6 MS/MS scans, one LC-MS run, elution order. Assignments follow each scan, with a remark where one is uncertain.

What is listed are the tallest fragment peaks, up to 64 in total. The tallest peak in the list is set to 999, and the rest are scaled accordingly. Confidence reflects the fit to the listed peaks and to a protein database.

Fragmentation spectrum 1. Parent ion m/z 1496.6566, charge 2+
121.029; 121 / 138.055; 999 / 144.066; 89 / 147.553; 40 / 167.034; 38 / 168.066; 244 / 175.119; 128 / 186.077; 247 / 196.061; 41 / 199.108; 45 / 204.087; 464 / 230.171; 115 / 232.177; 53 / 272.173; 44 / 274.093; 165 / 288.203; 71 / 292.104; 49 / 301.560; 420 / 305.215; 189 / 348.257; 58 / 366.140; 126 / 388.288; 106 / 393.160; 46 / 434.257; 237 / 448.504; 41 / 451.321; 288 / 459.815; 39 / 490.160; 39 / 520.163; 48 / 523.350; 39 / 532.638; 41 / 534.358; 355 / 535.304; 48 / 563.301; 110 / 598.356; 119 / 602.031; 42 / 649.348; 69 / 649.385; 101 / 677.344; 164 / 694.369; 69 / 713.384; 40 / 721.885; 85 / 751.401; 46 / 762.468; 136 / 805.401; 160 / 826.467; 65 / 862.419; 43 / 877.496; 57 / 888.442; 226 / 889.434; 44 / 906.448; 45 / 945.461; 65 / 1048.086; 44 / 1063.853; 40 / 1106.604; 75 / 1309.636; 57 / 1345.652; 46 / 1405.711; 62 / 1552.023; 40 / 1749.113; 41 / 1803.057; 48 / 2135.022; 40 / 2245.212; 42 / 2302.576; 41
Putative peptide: [TMTpro]-EENQTGPTTT[Phospho]PSDT[Phospho]QDLDM[Oxidation]K[TMTpro] - unlikely; alternatively [TMTpro]-EENQTGPTTT[Phospho]PS[Phospho]DTQDLDM[Oxidation]K[TMTpro] - unlikely; alternatively [TMTpro]-EENQTGPTT[Phospho]TPSDT[Phospho]QDLDM[Oxidation]K[TMTpro] - unlikely; alternatively [TMTpro]-EENQTGPTT[Phospho]TPS[Phospho]DTQDLDM[Oxidation]K[TMTpro] - unlikely
The fragments leave the site open.
Measured neutral mass: 2991.299 Da
Explained peaks (first sequence):
121.029; 121 (unknown) / 138.055; 999 (unknown) / 144.066; 89 (unknown) / 147.553; 40 (unknown) / 167.034; 38 (unknown) / 168.066; 244 (unknown) / 175.119; 128 (unknown) / 186.077; 247 (unknown) / 196.061; 41 (unknown) / 199.108; 45 (unknown) / 204.087; 464 (unknown) / 230.171; 115 (unknown) / 232.177; 53 (unknown) / 272.173; 44 (unknown) / 274.093; 165 (unknown) / 288.203; 71 (unknown) / 292.104; 49 (unknown) / 301.560; 420 (unknown) / 305.215; 189 (whole tag) / 348.257; 58 (unknown) / 366.140; 126 (unknown) / 388.288; 106 (unknown) / 393.160; 46 (unknown) / 434.257; 237 (b1) / 448.504; 41 (unknown) / 451.321; 288 (y1) / 459.815; 39 (unknown) / 490.160; 39 (unknown) / 520.163; 48 (unknown) / 523.350; 39 (unknown) / 532.638; 41 (unknown) / 534.358; 355 (y2-CH4SO) / 535.304; 48 (a2) / 563.301; 110 (b2) / 598.356; 119 (y2) / 602.031; 42 (unknown) / 649.348; 69 (a3) / 649.385; 101 (y3-CH4SO) / 677.344; 164 (b3) / 694.369; 69 (unknown) / 713.384; 40 (y3) / 721.885; 85 (unknown) / 751.401; 46 (unknown) / 762.468; 136 (y4-CH4SO) / 805.401; 160 (b4) / 826.467; 65 (y4) / 862.419; 43 (unknown) / 877.496; 57 (y5-CH4SO) / 888.442; 226 (b5-H2O) / 889.434; 44 (unknown) / 906.448; 45 (b5) / 945.461; 65 (b6-H2O) / 1048.086; 44 (unknown) / 1063.853; 40 (unknown) / 1106.604; 75 (unknown) / 1309.636; 57 (unknown) / 1345.652; 46 (b10-H3PO4) / 1405.711; 62 (unknown) / 1552.023; 40 (unknown) / 1749.113; 41 (unknown) / 1803.057; 48 (unknown) / 2135.022; 40 (unknown) / 2245.212; 42 (unknown) / 2302.576; 41 (unknown)

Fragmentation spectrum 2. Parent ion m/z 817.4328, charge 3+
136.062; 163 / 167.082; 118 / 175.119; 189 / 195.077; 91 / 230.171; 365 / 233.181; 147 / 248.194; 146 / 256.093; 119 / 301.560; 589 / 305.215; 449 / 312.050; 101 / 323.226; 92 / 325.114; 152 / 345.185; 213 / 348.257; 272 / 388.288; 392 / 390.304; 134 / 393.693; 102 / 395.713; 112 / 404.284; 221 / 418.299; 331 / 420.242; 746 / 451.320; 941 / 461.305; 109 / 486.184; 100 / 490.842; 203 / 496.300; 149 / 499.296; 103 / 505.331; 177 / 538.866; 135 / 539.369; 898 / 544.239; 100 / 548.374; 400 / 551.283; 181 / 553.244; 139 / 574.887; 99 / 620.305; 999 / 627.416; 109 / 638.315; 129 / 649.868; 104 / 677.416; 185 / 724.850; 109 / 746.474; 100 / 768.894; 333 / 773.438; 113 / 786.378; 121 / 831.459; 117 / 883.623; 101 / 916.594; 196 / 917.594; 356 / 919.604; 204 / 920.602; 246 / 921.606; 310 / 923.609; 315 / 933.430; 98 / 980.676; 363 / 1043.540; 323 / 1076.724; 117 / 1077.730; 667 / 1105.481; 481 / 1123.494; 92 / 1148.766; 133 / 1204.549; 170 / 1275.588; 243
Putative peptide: [TMTpro]-DMSPS[Phospho]EGDVAPPK[TMTpro]K[TMTpro] - likely; alternatively [TMTpro]-DMS[Phospho]PSEGDVAPPK[TMTpro]K[TMTpro] - unlikely
The fragments leave the site open.
Species: Mus musculus
Measured neutral mass: 2449.277 Da
Explained peaks (first sequence):
136.062; 163 (unknown) / 167.082; 118 (unknown) / 175.119; 189 (unknown) / 195.077; 91 (unknown) / 230.171; 365 (unknown) / 233.181; 147 (unknown) / 248.194; 146 (unknown) / 256.093; 119 (unknown) / 301.560; 589 (unknown) / 305.215; 449 (whole tag) / 312.050; 101 (unknown) / 323.226; 92 (unknown) / 325.114; 152 (unknown) / 345.185; 213 (unknown) / 348.257; 272 (unknown) / 388.288; 392 (unknown) / 390.304; 134 (unknown) / 393.693; 102 (unknown) / 395.713; 112 (unknown) / 404.284; 221 (unknown) / 418.299; 331 (unknown) / 420.242; 746 (b1) / 451.320; 941 (y1) / 461.305; 109 (unknown) / 486.184; 100 (unknown) / 490.842; 203 (y3++) / 496.300; 149 (unknown) / 499.296; 103 (unknown) / 505.331; 177 (unknown) / 538.866; 135 (unknown) / 539.369; 898 (y4++) / 544.239; 100 (unknown) / 548.374; 400 (unknown) / 551.283; 181 (b2) / 553.244; 139 (unknown) / 574.887; 99 (y5++) / 620.305; 999 (b3-H2O) / 627.416; 109 (internal PPK[TMTpro]) / 638.315; 129 (b3) / 649.868; 104 (unknown) / 677.416; 185 (unknown) / 724.850; 109 (unknown) / 746.474; 100 (unknown) / 768.894; 333 (unknown) / 773.438; 113 (unknown) / 786.378; 121 (unknown) / 831.459; 117 (unknown) / 883.623; 101 (y2) / 916.594; 196 (unknown) / 917.594; 356 (unknown) / 919.604; 204 (unknown) / 920.602; 246 (unknown) / 921.606; 310 (unknown) / 923.609; 315 (unknown) / 933.430; 98 (b6-H3PO4) / 980.676; 363 (y3) / 1043.540; 323 (unknown) / 1076.724; 117 (unknown) / 1077.730; 667 (y4) / 1105.481; 481 (b8-H3PO4) / 1123.494; 92 (unknown) / 1148.766; 133 (y5) / 1204.549; 170 (b9-H3PO4) / 1275.588; 243 (b10-H3PO4)

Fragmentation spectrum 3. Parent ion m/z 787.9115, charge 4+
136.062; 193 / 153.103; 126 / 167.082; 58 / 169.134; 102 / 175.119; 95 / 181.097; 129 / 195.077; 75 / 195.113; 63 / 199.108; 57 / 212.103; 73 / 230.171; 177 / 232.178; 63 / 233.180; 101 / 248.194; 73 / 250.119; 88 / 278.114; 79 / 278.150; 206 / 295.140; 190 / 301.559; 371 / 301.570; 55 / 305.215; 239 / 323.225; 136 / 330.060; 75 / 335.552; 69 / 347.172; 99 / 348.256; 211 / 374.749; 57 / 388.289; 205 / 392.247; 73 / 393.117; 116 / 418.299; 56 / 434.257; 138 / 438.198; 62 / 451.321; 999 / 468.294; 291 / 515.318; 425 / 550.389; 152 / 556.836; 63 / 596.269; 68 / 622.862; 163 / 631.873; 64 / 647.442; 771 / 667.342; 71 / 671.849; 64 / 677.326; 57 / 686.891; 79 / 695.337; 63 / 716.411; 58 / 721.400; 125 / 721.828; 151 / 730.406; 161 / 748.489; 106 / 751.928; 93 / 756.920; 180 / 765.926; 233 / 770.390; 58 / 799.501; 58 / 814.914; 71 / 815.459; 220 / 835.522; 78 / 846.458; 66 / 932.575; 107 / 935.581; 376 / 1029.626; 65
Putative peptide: [TMTpro]-EK[TMTpro]S[Phospho]PPDQSAVPNT[Phospho]PPSTPVK[TMTpro] - confident
Species: Mus musculus
Measured neutral mass: 3147.617 Da
Order not shown by the fragments: K2-D6, Q7-A9, V10-T13
Explained peaks:
136.062; 193 (unknown) / 153.103; 126 (unknown) / 167.082; 58 (unknown) / 169.134; 102 (unknown) / 175.119; 95 (unknown) / 181.097; 129 (internal TP-H2O) / 195.077; 75 (unknown) / 195.113; 63 (internal PP) / 199.108; 57 (internal TP) / 212.103; 73 (internal PN) / 230.171; 177 (unknown) / 232.178; 63 (unknown) / 233.180; 101 (unknown) / 248.194; 73 (unknown) / 250.119; 88 (unknown) / 278.114; 79 (unknown) / 278.150; 206 (unknown) / 295.140; 190 (unknown) / 301.559; 371 (unknown) / 301.570; 55 (unknown) / 305.215; 239 (whole tag) / 323.225; 136 (unknown) / 330.060; 75 (unknown) / 335.552; 69 (unknown) / 347.172; 99 (unknown) / 348.256; 211 (unknown) / 374.749; 57 (y4++) / 388.289; 205 (unknown) / 392.247; 73 (unknown) / 393.117; 116 (internal PNT[Phospho]) / 418.299; 56 (unknown) / 434.257; 138 (b1) / 438.198; 62 (internal PPDQ) / 451.321; 999 (y1) / 468.294; 291 (b3-H3PO4++) / 515.318; 425 (y7++) / 550.389; 152 (y2) / 556.836; 63 (y8-H3PO4++) / 596.269; 68 (internal PPDQSA) / 622.862; 163 (b6-H3PO4++) / 631.873; 64 (unknown) / 647.442; 771 (y3) / 667.342; 71 (unknown) / 671.849; 64 (b6++) / 677.326; 57 (unknown) / 686.891; 79 (b7-H3PO4++) / 695.337; 63 (unknown) / 716.411; 58 (unknown) / 721.400; 125 (unknown) / 721.828; 151 (unknown) / 730.406; 161 (b8-H3PO4++) / 748.489; 106 (y4) / 751.928; 93 (unknown) / 756.920; 180 (unknown) / 765.926; 233 (b9-H3PO4++) / 770.390; 58 (b8-H2O++) / 799.501; 58 (unknown) / 814.914; 71 (b9++) / 815.459; 220 (b10-H3PO4++) / 835.522; 78 (y5) / 846.458; 66 (unknown) / 932.575; 107 (y6) / 935.581; 376 (b3-H3PO4) / 1029.626; 65 (y7)

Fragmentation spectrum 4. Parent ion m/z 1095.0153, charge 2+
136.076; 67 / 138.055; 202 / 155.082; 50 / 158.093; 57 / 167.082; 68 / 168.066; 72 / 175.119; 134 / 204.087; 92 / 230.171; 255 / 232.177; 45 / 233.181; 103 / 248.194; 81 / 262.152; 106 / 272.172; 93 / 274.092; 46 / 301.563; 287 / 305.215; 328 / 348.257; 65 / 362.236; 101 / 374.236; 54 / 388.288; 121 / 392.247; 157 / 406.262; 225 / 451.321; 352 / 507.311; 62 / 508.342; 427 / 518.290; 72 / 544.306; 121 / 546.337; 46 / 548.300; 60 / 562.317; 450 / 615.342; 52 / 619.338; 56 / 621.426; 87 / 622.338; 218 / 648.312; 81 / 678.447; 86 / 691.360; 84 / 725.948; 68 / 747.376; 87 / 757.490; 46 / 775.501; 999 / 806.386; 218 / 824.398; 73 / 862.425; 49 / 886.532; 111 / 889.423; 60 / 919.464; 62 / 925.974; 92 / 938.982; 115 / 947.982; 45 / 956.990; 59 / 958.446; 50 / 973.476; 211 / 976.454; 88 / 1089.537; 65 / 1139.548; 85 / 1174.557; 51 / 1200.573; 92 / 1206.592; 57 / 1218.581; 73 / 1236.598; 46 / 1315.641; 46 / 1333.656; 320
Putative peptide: [TMTpro]-TTDSDT[Phospho]S[Phospho]IEPGLGK[TMTpro] - possible; alternatively [TMTpro]-TTDS[Phospho]DT[Phospho]SIEPGLGK[TMTpro] - unlikely; alternatively [TMTpro]-TTDS[Phospho]DTS[Phospho]IEPGLGK[TMTpro] - unlikely
The fragments leave the site open.
Species: Mus musculus
Measured neutral mass: 2188.016 Da
Explained peaks (first sequence):
136.076; 67 (unknown) / 138.055; 202 (unknown) / 155.082; 50 (unknown) / 158.093; 57 (unknown) / 167.082; 68 (unknown) / 168.066; 72 (unknown) / 175.119; 134 (unknown) / 204.087; 92 (unknown) / 230.171; 255 (unknown) / 232.177; 45 (unknown) / 233.181; 103 (unknown) / 248.194; 81 (unknown) / 262.152; 106 (unknown) / 272.172; 93 (unknown) / 274.092; 46 (unknown) / 301.563; 287 (unknown) / 305.215; 328 (whole tag) / 348.257; 65 (unknown) / 362.236; 101 (unknown) / 374.236; 54 (unknown) / 388.288; 121 (unknown) / 392.247; 157 (unknown) / 406.262; 225 (b1) / 451.321; 352 (y1) / 507.311; 62 (b2) / 508.342; 427 (y2) / 518.290; 72 (unknown) / 544.306; 121 (unknown) / 546.337; 46 (unknown) / 548.300; 60 (unknown) / 562.317; 450 (unknown) / 615.342; 52 (unknown) / 619.338; 56 (unknown) / 621.426; 87 (y3) / 622.338; 218 (b3) / 648.312; 81 (unknown) / 678.447; 86 (y4) / 691.360; 84 (b4-H2O) / 725.948; 68 (unknown) / 747.376; 87 (unknown) / 757.490; 46 (unknown) / 775.501; 999 (y5) / 806.386; 218 (b5-H2O) / 824.398; 73 (b5) / 862.425; 49 (unknown) / 886.532; 111 (y6-H2O) / 889.423; 60 (unknown) / 919.464; 62 (unknown) / 925.974; 92 (unknown) / 938.982; 115 (unknown) / 947.982; 45 (unknown) / 956.990; 59 (unknown) / 958.446; 50 (unknown) / 973.476; 211 (unknown) / 976.454; 88 (unknown) / 1089.537; 65 (unknown) / 1139.548; 85 (unknown) / 1174.557; 51 (unknown) / 1200.573; 92 (unknown) / 1206.592; 57 (unknown) / 1218.581; 73 (unknown) / 1236.598; 46 (unknown) / 1315.641; 46 (unknown) / 1333.656; 320 (unknown)

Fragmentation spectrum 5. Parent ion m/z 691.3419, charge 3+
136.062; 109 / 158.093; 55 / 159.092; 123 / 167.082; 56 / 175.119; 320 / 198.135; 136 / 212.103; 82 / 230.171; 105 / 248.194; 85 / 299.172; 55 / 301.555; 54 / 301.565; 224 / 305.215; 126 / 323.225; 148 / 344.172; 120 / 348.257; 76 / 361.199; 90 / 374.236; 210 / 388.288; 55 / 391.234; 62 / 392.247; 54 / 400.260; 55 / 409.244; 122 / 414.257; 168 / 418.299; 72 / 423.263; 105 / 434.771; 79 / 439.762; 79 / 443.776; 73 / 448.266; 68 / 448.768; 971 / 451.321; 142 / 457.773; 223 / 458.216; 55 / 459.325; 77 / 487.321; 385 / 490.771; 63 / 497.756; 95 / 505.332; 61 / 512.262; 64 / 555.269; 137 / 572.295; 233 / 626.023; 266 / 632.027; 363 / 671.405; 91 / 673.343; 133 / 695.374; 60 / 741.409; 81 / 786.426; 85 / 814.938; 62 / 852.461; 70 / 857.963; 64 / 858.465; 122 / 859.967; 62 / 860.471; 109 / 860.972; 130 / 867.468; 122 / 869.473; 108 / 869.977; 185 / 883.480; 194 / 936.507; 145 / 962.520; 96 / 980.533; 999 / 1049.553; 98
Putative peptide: [TMTpro]-SLPS[Phospho]RS[Phospho]PPITPNWR - likely; alternatively [TMTpro]-S[Phospho]LPSRS[Phospho]PPITPNWR - unlikely
The fragments leave the site open.
Species: Mus musculus
Measured neutral mass: 2071.004 Da
Explained peaks (first sequence):
136.062; 109 (unknown) / 158.093; 55 (y1-NH3) / 159.092; 123 (imm. W) / 167.082; 56 (unknown) / 175.119; 320 (y1) / 198.135; 136 (unknown) / 212.103; 82 (unknown) / 230.171; 105 (unknown) / 248.194; 85 (unknown) / 299.172; 55 (unknown) / 301.555; 54 (unknown) / 301.565; 224 (unknown) / 305.215; 126 (whole tag) / 323.225; 148 (unknown) / 344.172; 120 (y2-NH3) / 348.257; 76 (unknown) / 361.199; 90 (y2) / 374.236; 210 (unknown) / 388.288; 55 (unknown) / 391.234; 62 (unknown) / 392.247; 54 (b1) / 400.260; 55 (unknown) / 409.244; 122 (internal PPIT) / 414.257; 168 (b5-H3PO4++) / 418.299; 72 (unknown) / 423.263; 105 (unknown) / 434.771; 79 (unknown) / 439.762; 79 (unknown) / 443.776; 73 (unknown) / 448.266; 68 (unknown) / 448.768; 971 (unknown) / 451.321; 142 (unknown) / 457.773; 223 (unknown) / 458.216; 55 (y3-NH3) / 459.325; 77 (unknown) / 487.321; 385 (b2-H2O) / 490.771; 63 (y8++) / 497.756; 95 (b6-H3PO4++) / 505.332; 61 (b2) / 512.262; 64 (unknown) / 555.269; 137 (y4-NH3) / 572.295; 233 (y4) / 626.023; 266 (unknown) / 632.027; 363 (unknown) / 671.405; 91 (b4-H3PO4) / 673.343; 133 (y5) / 695.374; 60 (unknown) / 741.409; 81 (unknown) / 786.426; 85 (y6) / 814.938; 62 (unknown) / 852.461; 70 (unknown) / 857.963; 64 (unknown) / 858.465; 122 (unknown) / 859.967; 62 (unknown) / 860.471; 109 (unknown) / 860.972; 130 (unknown) / 867.468; 122 (unknown) / 869.473; 108 (unknown) / 869.977; 185 (unknown) / 883.480; 194 (y7) / 936.507; 145 (unknown) / 962.520; 96 (y8-H2O) / 980.533; 999 (y8) / 1049.553; 98 (y9-H3PO4)

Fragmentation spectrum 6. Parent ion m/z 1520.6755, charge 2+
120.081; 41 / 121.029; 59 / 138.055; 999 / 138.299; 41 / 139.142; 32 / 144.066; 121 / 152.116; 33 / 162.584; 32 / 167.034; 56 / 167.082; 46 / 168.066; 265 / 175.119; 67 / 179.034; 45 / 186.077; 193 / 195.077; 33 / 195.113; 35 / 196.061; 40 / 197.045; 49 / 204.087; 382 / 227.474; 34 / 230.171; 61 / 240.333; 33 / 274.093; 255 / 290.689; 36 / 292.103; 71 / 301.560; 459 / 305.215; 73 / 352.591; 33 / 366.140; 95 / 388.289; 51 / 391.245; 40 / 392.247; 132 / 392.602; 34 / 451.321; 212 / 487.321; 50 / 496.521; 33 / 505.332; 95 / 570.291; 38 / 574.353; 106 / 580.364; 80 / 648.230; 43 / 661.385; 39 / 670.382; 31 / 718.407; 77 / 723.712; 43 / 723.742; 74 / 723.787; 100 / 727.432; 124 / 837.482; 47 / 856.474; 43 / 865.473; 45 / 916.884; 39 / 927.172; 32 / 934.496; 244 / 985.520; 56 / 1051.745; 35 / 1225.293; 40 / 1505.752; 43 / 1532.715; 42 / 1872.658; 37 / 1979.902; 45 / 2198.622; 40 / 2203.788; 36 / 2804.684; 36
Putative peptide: [TMTpro]-SLS[Phospho]SGFS[Phospho]PEEAQQQDEEFEK[TMTpro] - likely; alternatively [TMTpro]-SLSS[Phospho]GFS[Phospho]PEEAQQQDEEFEK[TMTpro] - unlikely
The fragments leave the site open.
Species: Mus musculus
Measured neutral mass: 3039.336 Da
Explained peaks (first sequence):
120.081; 41 (imm. F) / 121.029; 59 (unknown) / 138.055; 999 (unknown) / 138.299; 41 (unknown) / 139.142; 32 (unknown) / 144.066; 121 (unknown) / 152.116; 33 (unknown) / 162.584; 32 (unknown) / 167.034; 56 (unknown) / 167.082; 46 (unknown) / 168.066; 265 (unknown) / 175.119; 67 (unknown) / 179.034; 45 (unknown) / 186.077; 193 (unknown) / 195.077; 33 (unknown) / 195.113; 35 (unknown) / 196.061; 40 (unknown) / 197.045; 49 (unknown) / 204.087; 382 (unknown) / 227.474; 34 (unknown) / 230.171; 61 (unknown) / 240.333; 33 (unknown) / 274.093; 255 (unknown) / 290.689; 36 (unknown) / 292.103; 71 (unknown) / 301.560; 459 (unknown) / 305.215; 73 (whole tag) / 352.591; 33 (unknown) / 366.140; 95 (unknown) / 388.289; 51 (unknown) / 391.245; 40 (unknown) / 392.247; 132 (b1) / 392.602; 34 (unknown) / 451.321; 212 (y1) / 487.321; 50 (b2-H2O) / 496.521; 33 (unknown) / 505.332; 95 (b2) / 570.291; 38 (unknown) / 574.353; 106 (b3-H3PO4) / 580.364; 80 (y2) / 648.230; 43 (unknown) / 661.385; 39 (b4-H3PO4) / 670.382; 31 (unknown) / 718.407; 77 (b5-H3PO4) / 723.712; 43 (unknown) / 723.742; 74 (unknown) / 723.787; 100 (unknown) / 727.432; 124 (y3) / 837.482; 47 (unknown) / 856.474; 43 (y4) / 865.473; 45 (b6-H3PO4) / 916.884; 39 (unknown) / 927.172; 32 (unknown) / 934.496; 244 (unknown) / 985.520; 56 (y5) / 1051.745; 35 (unknown) / 1225.293; 40 (unknown) / 1505.752; 43 (unknown) / 1532.715; 42 (unknown) / 1872.658; 37 (unknown) / 1979.902; 45 (unknown) / 2198.622; 40 (unknown) / 2203.788; 36 (unknown) / 2804.684; 36 (unknown)

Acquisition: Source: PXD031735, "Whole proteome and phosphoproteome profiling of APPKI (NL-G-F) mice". The sample was sourced from Mus musculus. Recorded for this sample: material: brain. For digestion, trypsin was used. Instrument: Q Exactive HF (fragmentation by HCD).